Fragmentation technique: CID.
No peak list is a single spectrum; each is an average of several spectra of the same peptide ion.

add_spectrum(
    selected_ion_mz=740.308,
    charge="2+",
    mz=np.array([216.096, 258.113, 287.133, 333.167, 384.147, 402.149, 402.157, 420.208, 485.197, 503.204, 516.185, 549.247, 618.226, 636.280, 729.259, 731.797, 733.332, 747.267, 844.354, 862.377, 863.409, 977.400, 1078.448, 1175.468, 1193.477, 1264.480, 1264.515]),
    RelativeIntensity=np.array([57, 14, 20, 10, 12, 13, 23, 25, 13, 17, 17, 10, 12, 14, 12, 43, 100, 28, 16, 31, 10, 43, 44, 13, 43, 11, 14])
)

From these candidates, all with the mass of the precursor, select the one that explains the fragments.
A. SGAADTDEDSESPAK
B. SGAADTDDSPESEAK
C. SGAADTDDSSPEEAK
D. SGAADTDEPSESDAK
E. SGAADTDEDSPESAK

Candidate D, SGAADTDEPSESDAK. Compare the matched b and y ions: 12 for A, 10 for B, 10 for C, 16 for D and 13 for E.

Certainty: 99%
Matched peaks: 333.17 is y3, 420.21 is y4, 549.25 is y5, 636.28 is y6, 733.33 is y7, 862.38 is y8, 977.40 is y9, 1078.45 is y10, 1193.48 is y11, 1264.52 is y12, 216.10 is b3, 287.13 is b4, 402.16 is b5, 503.20 is b6, 618.23 is b7, 747.27 is b8, 1175.47 is y11-H2O, 384.15 is b5-H2O, 485.20 is b6-H2O, 729.26 is b8-H2O, 731.80 is precursor-NH3^2+, 516.19 is internal PSESD